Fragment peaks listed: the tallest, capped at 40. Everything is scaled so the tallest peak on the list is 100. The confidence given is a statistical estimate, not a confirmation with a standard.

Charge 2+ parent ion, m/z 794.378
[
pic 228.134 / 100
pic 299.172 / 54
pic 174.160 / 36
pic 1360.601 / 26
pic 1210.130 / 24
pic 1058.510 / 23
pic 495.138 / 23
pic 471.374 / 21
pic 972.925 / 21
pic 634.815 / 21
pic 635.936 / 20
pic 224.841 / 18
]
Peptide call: LNDRLTQC(cam)GMHSR, 0.60; other, 0.40
Fragment ions: 1360.601 [y11] | 228.134 [b2 +LN] | 1058.510 [b9]

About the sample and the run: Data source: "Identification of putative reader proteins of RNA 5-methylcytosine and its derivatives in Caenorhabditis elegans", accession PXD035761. Organism: Caenorhabditis elegans. Conditions of this sample: material: whole worm lysate, RNA bait pulldown; time: gravid adult; medium: NGM plates with E. coli HB101. Peptides were produced with trypsin as the protease. The instrument was Q Exactive. Fragments with a clear isotope pattern were recalculated as singly charged ions.